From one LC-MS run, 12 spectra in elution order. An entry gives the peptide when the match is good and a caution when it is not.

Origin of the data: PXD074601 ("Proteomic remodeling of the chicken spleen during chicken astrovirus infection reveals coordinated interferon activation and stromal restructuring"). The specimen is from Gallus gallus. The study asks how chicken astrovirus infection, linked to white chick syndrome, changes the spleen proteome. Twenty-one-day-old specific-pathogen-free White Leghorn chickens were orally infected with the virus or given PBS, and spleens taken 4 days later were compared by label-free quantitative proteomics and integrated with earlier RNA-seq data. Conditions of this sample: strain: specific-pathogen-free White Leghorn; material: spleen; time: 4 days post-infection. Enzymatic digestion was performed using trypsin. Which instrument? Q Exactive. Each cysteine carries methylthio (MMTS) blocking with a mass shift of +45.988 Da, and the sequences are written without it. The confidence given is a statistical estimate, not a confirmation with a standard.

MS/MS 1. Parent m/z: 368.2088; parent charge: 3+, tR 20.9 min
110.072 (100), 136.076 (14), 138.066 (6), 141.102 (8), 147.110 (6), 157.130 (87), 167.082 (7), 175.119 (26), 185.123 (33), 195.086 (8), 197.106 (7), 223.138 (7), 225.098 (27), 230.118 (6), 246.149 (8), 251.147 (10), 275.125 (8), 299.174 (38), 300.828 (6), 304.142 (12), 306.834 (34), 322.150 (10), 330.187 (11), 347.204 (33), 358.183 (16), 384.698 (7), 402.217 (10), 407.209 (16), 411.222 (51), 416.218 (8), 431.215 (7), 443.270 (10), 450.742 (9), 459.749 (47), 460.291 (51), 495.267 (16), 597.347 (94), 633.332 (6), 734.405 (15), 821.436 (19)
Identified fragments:
mz,ion
175.119,y1 +R
347.204,y3 +TA
460.291,y4 +L
597.347,y5 +H
299.174,y5²⁺
734.405,y6 +H
821.436,y7 +S
411.222,y7²⁺
459.749,y8²⁺ +P
306.834,y8³⁺
495.267,y9²⁺ +A
402.217,y7-H2O²⁺
450.742,y8-H2O²⁺
225.098,SH internal
275.125,HH internal
304.142,PSH-H2O internal
322.150,PSH internal
110.072,immonium H
Suggested sequence: LAPSHHLTAR (99%)
Modified residues: none
Observed mass: 1101.605 Da

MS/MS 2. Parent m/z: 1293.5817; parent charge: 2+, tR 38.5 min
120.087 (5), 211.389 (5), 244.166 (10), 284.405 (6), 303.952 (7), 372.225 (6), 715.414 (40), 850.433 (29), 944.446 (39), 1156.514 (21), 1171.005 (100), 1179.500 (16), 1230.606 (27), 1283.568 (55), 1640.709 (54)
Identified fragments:
mz,ion
244.166,y2 +PK
372.225,y3 +Q
944.446,y9
1640.709,b15
1171.005,b22²⁺
1283.568,prec-H2O²⁺
Suggested sequence: RATGEEQVAEESESHPSEGMAQPK isolated at M+2 (60%)
Observed mass: 2585.149 Da (M+2 peak)

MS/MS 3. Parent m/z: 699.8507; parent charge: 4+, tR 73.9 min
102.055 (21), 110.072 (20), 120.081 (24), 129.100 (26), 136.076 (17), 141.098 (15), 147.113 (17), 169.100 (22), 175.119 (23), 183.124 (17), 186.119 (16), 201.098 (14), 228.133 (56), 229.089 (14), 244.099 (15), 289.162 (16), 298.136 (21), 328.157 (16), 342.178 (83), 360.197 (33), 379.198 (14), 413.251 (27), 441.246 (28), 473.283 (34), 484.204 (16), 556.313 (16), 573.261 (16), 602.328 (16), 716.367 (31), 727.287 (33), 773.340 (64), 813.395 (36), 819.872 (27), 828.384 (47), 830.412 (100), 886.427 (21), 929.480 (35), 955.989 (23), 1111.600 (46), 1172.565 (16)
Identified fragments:
mz,ion
147.113,y1 +K
1111.600,y11
556.313,y11²⁺
955.989,y18²⁺
573.261,b5
773.340,b7 +EA
886.427,b8 +I
102.055,immonium E
110.072,immonium H
120.081,immonium F
Suggested sequence: RSEAEEAITNFN(+0.98)GHKPPGSSEPITVK (50%); alternatively RSEAEEAITN(+0.98)FNGHKPPGSSEPITVK (10%)
Observed mass: 2795.374 Da

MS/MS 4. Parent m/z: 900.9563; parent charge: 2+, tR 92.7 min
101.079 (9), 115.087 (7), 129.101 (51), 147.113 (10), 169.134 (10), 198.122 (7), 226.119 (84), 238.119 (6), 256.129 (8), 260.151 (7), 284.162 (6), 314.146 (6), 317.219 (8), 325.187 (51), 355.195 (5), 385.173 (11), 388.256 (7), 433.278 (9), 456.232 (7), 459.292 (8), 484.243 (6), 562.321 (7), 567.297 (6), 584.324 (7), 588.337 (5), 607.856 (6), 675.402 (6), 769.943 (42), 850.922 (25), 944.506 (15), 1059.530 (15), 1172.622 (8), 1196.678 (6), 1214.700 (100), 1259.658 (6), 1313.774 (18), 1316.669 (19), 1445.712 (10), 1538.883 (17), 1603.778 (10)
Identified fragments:
mz,ion
147.113,y1 +K
317.219,y3 +GL
388.256,y4 +A
459.292,y5 +A
588.337,y6 +E
944.506,y10
1059.530,y11 +D
1172.622,y12 +L
1259.658,y13 +S
1316.669,y14 +G
1445.712,y15 +E
1603.778,y17 +SA
850.922,y18²⁺ +P
284.162,b3 +VPS
355.195,b4 +A
484.243,b5 +E
129.101,y1-H2O
169.134,a2
238.119,PSA-H2O internal
256.129,PSA internal
385.173,PSAE internal
Suggested sequence: VPSAEGSLDGGELEAAGLK isolated at M+1 (99%)
Modified residues: none
Observed mass: 1799.898 Da (M+1 peak)

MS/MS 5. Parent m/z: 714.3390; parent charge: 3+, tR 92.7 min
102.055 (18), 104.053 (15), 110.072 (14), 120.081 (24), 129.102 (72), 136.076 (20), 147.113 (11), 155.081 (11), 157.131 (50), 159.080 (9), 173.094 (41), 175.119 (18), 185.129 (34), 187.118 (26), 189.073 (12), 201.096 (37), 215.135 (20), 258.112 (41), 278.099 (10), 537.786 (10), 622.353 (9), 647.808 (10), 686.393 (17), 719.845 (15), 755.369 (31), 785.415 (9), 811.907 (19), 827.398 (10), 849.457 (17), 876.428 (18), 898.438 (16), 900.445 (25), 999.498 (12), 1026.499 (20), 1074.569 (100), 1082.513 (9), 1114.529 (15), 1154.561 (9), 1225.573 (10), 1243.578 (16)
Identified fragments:
mz,ion
175.119,y1 +R
686.393,y7
849.457,y8 +Y
1074.569,y10 +PQ
537.786,y10²⁺
719.845,y13²⁺ +SCK
755.369,y14²⁺ +A
811.907,y15²⁺ +L
876.428,y16²⁺ +E
258.112,b3 +AEG
173.094,a2
185.129,LA internal
278.099,CK internal
102.055,immonium E
104.053,immonium M
136.076,immonium Y
Suggested sequence: AEGMELASCKPQYGAVVGQR isolated at M+1 (90%)
Modified residues: only the fixed ones
Observed mass: 2139.995 Da (M+1 peak)

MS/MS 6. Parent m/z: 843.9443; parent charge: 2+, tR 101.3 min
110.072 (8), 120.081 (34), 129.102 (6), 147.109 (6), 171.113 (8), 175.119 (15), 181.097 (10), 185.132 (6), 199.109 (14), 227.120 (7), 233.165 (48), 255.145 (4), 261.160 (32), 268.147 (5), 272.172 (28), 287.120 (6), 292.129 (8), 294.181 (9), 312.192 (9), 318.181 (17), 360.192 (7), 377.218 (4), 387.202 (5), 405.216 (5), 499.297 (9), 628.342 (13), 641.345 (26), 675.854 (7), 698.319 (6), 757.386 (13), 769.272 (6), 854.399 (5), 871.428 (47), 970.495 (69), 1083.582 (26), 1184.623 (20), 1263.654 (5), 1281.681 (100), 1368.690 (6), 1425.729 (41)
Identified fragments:
mz,ion
175.119,y1 +R
272.172,y2 +P
499.297,y4 +NI
628.342,y5 +E
757.386,y6 +E
871.428,y7 +N
970.495,y8 +V
1083.582,y9 +I
1184.623,y10 +T
1281.681,y11 +P
641.345,y11²⁺
1425.729,y13 +GS
261.160,b2 +LF
318.181,b3 +G
405.216,b4 +S
255.145,y2-NH3
854.399,y7-NH3
675.854,y12-H2O²⁺
387.202,b4-H2O
233.165,a2
377.218,a4
171.113,PT-CO internal
181.097,PT-H2O internal
199.109,PT internal
292.129,FGS internal
294.181,PTI-H2O internal
312.192,PTI internal
120.081,immonium F
Suggested sequence: LFGSPTIVNEENIPR isolated at M+1 (99%)
Modified residues: none
Observed mass: 1685.874 Da (M+1 peak)

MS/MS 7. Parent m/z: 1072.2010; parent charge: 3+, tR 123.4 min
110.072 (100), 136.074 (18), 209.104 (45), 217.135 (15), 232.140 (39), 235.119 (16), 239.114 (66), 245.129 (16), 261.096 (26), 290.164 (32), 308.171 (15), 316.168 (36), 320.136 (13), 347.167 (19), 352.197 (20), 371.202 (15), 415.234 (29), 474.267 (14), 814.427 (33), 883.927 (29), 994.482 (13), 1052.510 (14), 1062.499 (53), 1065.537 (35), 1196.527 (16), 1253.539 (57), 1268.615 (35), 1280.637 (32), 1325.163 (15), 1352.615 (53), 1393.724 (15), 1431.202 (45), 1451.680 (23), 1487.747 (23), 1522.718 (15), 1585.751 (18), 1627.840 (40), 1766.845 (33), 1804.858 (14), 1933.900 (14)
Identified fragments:
mz,ion
371.202,y3 +HSK
1280.637,y11
1393.724,y12 +I
1627.840,y14 +PH
814.427,y14²⁺
1268.615,y22²⁺
1325.163,y23²⁺ +L
1431.202,y25²⁺ +PD
1487.747,y26²⁺ +L
239.114,b2 +HT
352.197,b3 +L
1052.510,b9
1585.751,b14
1065.537,prec-H2O³⁺
235.119,PH internal
110.072,immonium H
136.074,immonium Y
Suggested sequence: HTLPDLPYDYGALEPHISAEIMQLHHSK isolated at M+2 (90%)
Modified residues: none
Observed mass: 3213.581 Da (M+2 peak)

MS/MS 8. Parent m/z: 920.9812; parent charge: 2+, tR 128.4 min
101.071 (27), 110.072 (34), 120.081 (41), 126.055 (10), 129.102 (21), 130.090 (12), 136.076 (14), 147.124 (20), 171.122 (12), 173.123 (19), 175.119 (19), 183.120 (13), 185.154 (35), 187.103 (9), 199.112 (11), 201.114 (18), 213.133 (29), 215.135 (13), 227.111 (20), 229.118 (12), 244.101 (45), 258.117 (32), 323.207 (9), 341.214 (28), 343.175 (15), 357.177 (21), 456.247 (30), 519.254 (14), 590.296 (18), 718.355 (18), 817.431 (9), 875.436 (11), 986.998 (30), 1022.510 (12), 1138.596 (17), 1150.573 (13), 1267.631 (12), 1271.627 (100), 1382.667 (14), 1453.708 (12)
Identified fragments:
mz,ion
519.254,y4
590.296,y5 +A
718.355,y6 +Q
817.431,y7 +V
1271.627,y11
341.214,b3 +LVQ
456.247,b4 +D
129.102,y1-H2O
323.207,b3-H2O
357.177,QDL internal
101.071,immonium Q
Suggested sequence: LVQDLPDELVQAGWEK isolated at M+1 (90%)
Modified residues: none
Observed mass: 1839.948 Da (M+1 peak)

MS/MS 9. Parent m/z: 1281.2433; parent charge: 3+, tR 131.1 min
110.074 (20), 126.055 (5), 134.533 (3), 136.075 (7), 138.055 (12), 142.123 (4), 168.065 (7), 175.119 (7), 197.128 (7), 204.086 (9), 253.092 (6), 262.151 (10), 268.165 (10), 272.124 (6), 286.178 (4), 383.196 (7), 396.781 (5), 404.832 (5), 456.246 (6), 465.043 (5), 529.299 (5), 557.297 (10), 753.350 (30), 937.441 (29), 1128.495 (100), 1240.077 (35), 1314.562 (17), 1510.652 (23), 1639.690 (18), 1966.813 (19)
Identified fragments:
mz,ion
175.119,y1 +R
262.151,y2 +S
753.350,y6
1128.495,y9 +PYD
1314.562,y11 +AD
1510.652,y13 +PV
1966.813,y17
286.178,b3 +ITA
557.297,b6 +AEA
937.441,b17²⁺
197.128,b2-H2O
268.165,b3-H2O
529.299,a6
253.092,HD internal
272.124,AAE internal
383.196,PVAD internal
110.074,immonium H
136.075,immonium Y
Suggested sequence: ITAAEALAHAYFAQYHDPDDEPVADPYDQSFESR isolated at M+2 (90%)
Modified residues: none
Observed mass: 3840.708 Da (M+2 peak)

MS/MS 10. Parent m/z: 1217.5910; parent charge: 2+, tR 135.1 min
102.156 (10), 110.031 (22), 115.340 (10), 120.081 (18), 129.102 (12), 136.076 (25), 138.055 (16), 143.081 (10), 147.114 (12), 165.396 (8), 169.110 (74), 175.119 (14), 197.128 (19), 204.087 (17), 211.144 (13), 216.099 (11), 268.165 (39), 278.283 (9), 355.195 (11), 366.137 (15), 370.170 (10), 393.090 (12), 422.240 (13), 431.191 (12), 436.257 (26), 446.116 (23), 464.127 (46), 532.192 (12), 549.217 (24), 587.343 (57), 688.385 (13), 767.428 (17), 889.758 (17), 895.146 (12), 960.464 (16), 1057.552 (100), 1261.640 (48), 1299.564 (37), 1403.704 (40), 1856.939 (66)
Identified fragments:
mz,ion
147.114,y1 +K
587.343,y5
688.385,y6 +T
1057.552,y10
1261.640,y12 +GF
1403.704,y14 +AA
143.081,b2 +AA
464.127,b5 +GCD
129.102,y1-H2O
446.116,b5-H2O
197.128,PV internal
211.144,IP internal
268.165,PVA internal
355.195,PVAS internal
370.170,PSGQ internal
393.090,AGCD internal
120.081,immonium F
Suggested sequence: AAGCDIPVASVAAGFPSGQTPLETK isolated at M+1 (90%)
Modified residues: only the fixed ones
Observed mass: 2433.167 Da (M+1 peak)

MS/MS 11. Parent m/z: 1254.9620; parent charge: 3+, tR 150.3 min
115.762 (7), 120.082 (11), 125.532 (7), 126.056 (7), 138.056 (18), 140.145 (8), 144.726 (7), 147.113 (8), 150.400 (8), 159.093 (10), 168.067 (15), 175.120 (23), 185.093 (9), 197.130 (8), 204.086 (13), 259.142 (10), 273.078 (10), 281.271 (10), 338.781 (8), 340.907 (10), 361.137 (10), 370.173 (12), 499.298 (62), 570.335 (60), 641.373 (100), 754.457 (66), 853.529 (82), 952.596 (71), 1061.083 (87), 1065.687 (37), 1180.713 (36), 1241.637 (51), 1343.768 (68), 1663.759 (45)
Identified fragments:
mz,ion
175.120,y1 +R
499.298,y4 +PLN
570.335,y5 +A
641.373,y6 +A
754.457,y7 +I
853.529,y8 +V
952.596,y9 +V
1065.687,y10 +I
1180.713,y11 +D
1343.768,y12 +Y
361.137,b4
1663.759,b15
185.093,PS internal
197.130,PV internal
370.173,PSGQ internal
Suggested sequence: STGDPVNLYHVTYDTPSGQTGDIYDIVVIAAPLNR isolated at M+1 (90%)
Modified residues: none
Observed mass: 3761.864 Da (M+1 peak)

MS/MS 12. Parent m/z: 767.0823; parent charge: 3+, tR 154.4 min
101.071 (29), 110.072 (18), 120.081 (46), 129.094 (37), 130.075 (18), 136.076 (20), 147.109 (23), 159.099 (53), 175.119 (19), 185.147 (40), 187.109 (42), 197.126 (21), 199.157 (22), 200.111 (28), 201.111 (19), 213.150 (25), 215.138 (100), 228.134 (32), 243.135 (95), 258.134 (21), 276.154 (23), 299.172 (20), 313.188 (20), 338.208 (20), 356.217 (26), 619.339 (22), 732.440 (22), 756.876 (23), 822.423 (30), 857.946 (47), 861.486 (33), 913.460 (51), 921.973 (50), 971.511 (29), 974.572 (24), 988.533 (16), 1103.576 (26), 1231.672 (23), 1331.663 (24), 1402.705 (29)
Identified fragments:
mz,ion
276.154,y2 +EK
988.533,y8
1331.663,y11 +EVD
1402.705,y12 +A
822.423,y14²⁺ +LQ
857.946,y15²⁺ +A
921.973,y16²⁺ +Q
971.511,y17²⁺ +V
243.135,b2 +EL
356.217,b3 +L
756.876,y13-H2O²⁺
913.460,y16-NH3²⁺
338.208,b3-H2O
215.138,a2
228.134,VQ internal
299.172,VQA internal
313.188,QAL internal
101.071,immonium Q
Suggested sequence: ELLVQALQAEVDKLQVEDEK isolated at M+2 (99%)
Modified residues: none
Observed mass: 2298.225 Da (M+2 peak)